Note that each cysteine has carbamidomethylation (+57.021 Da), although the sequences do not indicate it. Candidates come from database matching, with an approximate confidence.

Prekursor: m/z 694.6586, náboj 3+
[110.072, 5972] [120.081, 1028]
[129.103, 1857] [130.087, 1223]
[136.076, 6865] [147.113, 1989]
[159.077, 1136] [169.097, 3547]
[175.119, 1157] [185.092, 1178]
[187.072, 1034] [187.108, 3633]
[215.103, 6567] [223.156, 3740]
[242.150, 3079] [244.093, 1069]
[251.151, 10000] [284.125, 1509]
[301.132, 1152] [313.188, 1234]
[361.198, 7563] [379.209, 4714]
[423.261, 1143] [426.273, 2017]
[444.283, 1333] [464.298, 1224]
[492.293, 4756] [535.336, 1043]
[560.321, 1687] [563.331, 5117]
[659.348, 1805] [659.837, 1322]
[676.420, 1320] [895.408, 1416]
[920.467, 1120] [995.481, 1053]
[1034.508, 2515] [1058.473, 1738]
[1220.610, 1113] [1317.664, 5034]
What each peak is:
Imm-H 110.072
y1-H2O+ 129.103
y1-NH3+ 130.087
Imm-Y 136.076
y1+ 147.113
a2+ 187.108
b2+ 215.103
int. DAG 244.093
y3+ 423.261
y4+ 560.321
y7+ 920.467
y8+ 1034.508
y10+ 1220.610
y11+ 1317.664
ID: VDAGDGSYPSVNTCVHYLK
ID confidence: 90%
Modified residues: only the fixed ones | Elemental formula: C90H136N24O31S | Share of listed intensity explained: 39% | Cleavages seen: 8 of 18 | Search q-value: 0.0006 | Residues whose order the peaks leave open: V1-D2, A3-Y8, S10-V11, T13-V15, Y17-L18

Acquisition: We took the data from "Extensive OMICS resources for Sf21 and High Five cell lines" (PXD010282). The study covers Spodoptera frugiperda and Trichoplusia ni. Recorded for this sample: strain: Sf21; material: cells; extract: tryptic peptides, high pH reversed-phase prefractionated; method: MaxQuant Andromeda peak list, HCD FTMS. The protease used was trypsin. These are deconvoluted peaks, so an ion of higher charge, the precursor included, can appear at its 1+ m/z.